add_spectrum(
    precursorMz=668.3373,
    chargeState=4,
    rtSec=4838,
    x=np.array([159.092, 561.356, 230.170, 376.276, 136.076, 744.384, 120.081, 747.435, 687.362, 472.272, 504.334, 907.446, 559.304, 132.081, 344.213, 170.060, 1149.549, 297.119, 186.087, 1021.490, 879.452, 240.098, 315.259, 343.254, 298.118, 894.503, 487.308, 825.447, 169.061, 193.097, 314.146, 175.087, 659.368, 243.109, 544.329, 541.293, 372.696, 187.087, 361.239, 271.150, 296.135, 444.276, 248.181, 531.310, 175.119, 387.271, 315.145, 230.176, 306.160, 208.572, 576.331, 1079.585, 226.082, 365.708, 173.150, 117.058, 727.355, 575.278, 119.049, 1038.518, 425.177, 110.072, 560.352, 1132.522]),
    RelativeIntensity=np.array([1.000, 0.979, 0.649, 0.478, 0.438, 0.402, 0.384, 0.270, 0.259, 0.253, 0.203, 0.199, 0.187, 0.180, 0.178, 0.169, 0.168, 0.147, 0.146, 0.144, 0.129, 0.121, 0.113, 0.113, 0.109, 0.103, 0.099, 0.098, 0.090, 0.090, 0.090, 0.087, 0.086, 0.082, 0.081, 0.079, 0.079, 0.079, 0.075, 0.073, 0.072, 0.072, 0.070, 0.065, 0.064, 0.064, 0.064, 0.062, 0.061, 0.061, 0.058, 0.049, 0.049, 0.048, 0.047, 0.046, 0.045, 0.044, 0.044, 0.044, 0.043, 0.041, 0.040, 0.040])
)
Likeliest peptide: [TMT6plex]-NQSQGYNQWQQGQFWGQK[TMT6plex] - 0.99
PTMs: a TMT 6/10/11-plex tag on the N-terminus and a TMT 6/10/11-plex tag on K18
Chemical formula: C114[13C]8H174N32[15N]2O34
Calculated monoisotopic mass: 2669.3141 Da
Intensity explained: 75%
Backbone bonds with an ion: 14 of 17
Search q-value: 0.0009
Precursor neutral mass: 2669.320 Da
Marked peaks: 120.081 -> F immonium; 136.076 -> Y immonium; 159.092 -> W immonium; 186.087 -> internal QG; 230.170 -> tag ion; 243.109 -> internal NQ; 314.146 -> internal QQG; 315.145 -> internal QW; 344.213 -> b1; 365.708 -> y4-NH3 2+; 376.276 -> y1; 444.276 -> a2; 472.272 -> b2; 487.308 -> y2-NH3; 504.334 -> y2; 531.310 -> a3; 541.293 -> b3-H2O; 544.329 -> y3-NH3; 559.304 -> b3; 561.356 -> y3; 659.368 -> a4; 687.362 -> b4; 727.355 -> b5-NH3; 744.384 -> b5; 747.435 -> y4; 879.452 -> a6; 894.503 -> y5; 907.446 -> b6; 1021.490 -> b7; 1079.585 -> y7; 1132.522 -> b8-NH3; 1149.549 -> b8

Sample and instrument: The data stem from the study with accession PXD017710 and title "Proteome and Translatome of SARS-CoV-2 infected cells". The analysed material came from Homo sapiens. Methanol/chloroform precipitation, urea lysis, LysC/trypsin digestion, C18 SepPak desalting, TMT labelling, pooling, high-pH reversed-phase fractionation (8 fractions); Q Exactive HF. The sample: run type: fraction series; material: cells; fraction: 6. The protein sample was treated with trypsin for digestion. Acquisition: HCD on Q Exactive HF.